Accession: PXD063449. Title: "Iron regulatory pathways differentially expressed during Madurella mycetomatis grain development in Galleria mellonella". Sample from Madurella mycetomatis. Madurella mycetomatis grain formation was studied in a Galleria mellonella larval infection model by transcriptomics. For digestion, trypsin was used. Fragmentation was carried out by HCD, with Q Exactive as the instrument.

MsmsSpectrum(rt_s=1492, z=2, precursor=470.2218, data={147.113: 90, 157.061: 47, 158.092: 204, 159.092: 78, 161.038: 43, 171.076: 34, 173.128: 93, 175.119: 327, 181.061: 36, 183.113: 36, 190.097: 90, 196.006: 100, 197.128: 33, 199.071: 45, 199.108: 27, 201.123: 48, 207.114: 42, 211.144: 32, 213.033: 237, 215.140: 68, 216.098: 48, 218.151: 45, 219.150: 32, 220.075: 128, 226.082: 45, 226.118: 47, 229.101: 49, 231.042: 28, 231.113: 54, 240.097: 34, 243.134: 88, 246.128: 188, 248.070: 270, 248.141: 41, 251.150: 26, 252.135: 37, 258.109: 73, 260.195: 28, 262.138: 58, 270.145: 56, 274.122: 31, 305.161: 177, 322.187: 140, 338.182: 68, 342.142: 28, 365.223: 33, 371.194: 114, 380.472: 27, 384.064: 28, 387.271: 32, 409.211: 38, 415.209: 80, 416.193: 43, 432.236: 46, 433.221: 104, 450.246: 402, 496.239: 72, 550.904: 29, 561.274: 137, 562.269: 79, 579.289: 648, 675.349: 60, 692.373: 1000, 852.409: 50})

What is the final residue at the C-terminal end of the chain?
Arginine, symbol R.

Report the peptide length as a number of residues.
A total of 7 residues.

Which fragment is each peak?
175.119 is y1 +R | 322.187 is y2 +F | 450.246 is y3 +Q | 579.289 is y4 +E | 692.373 is y5 +L | 852.409 is y6 +C(+57.02) | 248.070 is b2 +SC(+57.02) | 158.092 is y1-NH3 | 305.161 is y2-NH3 | 432.236 is y3-H2O | 433.221 is y3-NH3 | 561.274 is y4-H2O | 675.349 is y5-NH3 | 220.075 is a2 | 215.140 is internal-LE-CO | 240.097 is internal-EQ-H2O | 243.134 is internal-LE | 246.128 is internal-C(+57.02)L-CO | 258.109 is internal-EQ | 274.122 is internal-C(+57.02)L | 371.194 is internal-LEQ

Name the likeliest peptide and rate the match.
SC(+57.02)LEQFR (prob. 0.99)

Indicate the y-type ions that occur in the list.
y1, y2, y3, y4, y5 and y6.